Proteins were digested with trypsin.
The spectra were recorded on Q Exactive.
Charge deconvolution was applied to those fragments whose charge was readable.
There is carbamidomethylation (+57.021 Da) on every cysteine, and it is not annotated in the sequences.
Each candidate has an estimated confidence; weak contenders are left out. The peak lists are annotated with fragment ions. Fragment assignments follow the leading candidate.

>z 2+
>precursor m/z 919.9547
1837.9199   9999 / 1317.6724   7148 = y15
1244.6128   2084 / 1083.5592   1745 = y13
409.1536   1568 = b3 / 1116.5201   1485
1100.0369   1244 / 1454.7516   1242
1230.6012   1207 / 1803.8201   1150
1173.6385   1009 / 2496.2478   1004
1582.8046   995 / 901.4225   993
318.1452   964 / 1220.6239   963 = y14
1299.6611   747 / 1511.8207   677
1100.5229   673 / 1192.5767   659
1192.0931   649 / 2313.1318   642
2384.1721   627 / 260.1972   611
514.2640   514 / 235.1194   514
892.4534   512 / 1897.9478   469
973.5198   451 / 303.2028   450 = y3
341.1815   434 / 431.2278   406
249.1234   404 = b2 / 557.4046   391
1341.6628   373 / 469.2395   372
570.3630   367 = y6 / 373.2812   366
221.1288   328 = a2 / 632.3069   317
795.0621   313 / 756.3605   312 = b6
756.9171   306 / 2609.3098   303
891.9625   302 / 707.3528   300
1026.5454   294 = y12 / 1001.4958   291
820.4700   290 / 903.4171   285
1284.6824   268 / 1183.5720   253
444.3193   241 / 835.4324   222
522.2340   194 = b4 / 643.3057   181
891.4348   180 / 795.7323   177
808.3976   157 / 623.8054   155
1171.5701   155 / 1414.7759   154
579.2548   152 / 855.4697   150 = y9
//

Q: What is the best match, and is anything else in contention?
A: TFCIPHGGGGPGMGPIGVK
Match confidence: near certain

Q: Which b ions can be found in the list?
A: b2, b3, b4 and b6.

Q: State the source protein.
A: glycine dehydrogenase (aminomethyl-transferring) (NEMVEDRAFT_v1g173380, A7SR35), residues 308 to 326.